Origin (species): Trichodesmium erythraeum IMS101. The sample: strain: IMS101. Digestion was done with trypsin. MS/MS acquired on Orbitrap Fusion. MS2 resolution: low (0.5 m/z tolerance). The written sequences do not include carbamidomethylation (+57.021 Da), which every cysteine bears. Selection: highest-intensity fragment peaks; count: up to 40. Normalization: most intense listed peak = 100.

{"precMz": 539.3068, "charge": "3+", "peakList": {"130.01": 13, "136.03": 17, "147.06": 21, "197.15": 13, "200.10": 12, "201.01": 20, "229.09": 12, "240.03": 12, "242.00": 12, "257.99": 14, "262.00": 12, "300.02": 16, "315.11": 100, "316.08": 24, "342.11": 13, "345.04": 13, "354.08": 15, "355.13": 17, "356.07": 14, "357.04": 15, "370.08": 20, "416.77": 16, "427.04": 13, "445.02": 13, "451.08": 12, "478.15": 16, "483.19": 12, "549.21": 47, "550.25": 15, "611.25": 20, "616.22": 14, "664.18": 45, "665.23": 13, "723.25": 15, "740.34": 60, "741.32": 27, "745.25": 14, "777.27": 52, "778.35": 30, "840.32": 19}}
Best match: KQLIQEVLDAYPAK (very high, 99%)
Formula: C74H122N18O22
Precursor error: +0.3 ppm
From protein: Nitrogenase protein alpha chain (nifD, O84929)
Residues the ladder does not order: K1-L3, P12-A13
Matched peaks: y1-17 130.01, immonium Y 136.03, y1 147.06, y2-17 201.01, a2 229.09, b2-17 or y4(2+) 240.03, y3 315.11, a3 342.11, b3 370.08, y4 478.15, b4 483.19, y5 549.21, y5+i 550.25, b5 611.25, y6 664.18, y6+i 665.23, b6 740.34, b6+i 741.32, y7 777.27, y7+i 778.35